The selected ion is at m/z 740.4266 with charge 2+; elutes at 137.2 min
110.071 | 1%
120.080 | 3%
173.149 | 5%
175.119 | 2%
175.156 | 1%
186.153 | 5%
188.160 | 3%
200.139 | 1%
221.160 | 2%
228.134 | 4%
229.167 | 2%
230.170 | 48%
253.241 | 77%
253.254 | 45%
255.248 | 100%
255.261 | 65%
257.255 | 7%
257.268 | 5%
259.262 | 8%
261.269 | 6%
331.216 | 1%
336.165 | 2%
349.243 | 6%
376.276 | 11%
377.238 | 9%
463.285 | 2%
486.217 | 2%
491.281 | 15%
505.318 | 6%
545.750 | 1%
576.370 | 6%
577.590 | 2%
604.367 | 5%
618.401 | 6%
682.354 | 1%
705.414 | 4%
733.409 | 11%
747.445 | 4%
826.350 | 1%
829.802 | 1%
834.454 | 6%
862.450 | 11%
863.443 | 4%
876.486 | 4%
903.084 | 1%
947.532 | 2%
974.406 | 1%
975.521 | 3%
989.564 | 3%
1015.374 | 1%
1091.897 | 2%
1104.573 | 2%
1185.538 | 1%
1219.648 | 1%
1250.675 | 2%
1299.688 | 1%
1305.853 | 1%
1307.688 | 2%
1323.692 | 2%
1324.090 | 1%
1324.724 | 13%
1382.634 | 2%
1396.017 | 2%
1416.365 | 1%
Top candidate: [TMT6plex]-FNLEELEK[TMT6plex] (confident)
Modifications: a TMT 6/10/11-plex tag on the N-terminus and a TMT 6/10/11-plex tag on K8
Share of listed intensity explained: 29%
Backbone bonds with an ion: 7 of 7
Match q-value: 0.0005
Protein match: carbonic anhydrase (MGAL_10B080306, A0A8B6EZE4)
Precursor neutral mass: 1478.839 Da
Stretches of unproven order: none
What each peak is: {"120.080": "imm(F)", "230.170": "whole tag", "349.243": "a1", "376.276": "y1", "377.238": "b1", "463.285": "a2", "491.281": "b2", "505.318": "y2", "576.370": "a3", "604.367": "b3", "618.401": "y3", "705.414": "a4", "733.409": "b4", "747.445": "y4", "834.454": "a5", "862.450": "b5", "876.486": "y5", "989.564": "y6", "1104.573": "b7"}

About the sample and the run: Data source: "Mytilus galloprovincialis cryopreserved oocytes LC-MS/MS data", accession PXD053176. The analysed material came from Mytilus galloprovincialis. Recorded for this sample: material: oocytes; multiplexed conditions: seawater control, DMSO 1.5 M, ethylene glycol 1.5 M, each cryoprotectant with flash freezing or monitored slow freezing; fraction: 4. Protease: trypsin. The measurements were made on LTQ Orbitrap Elite.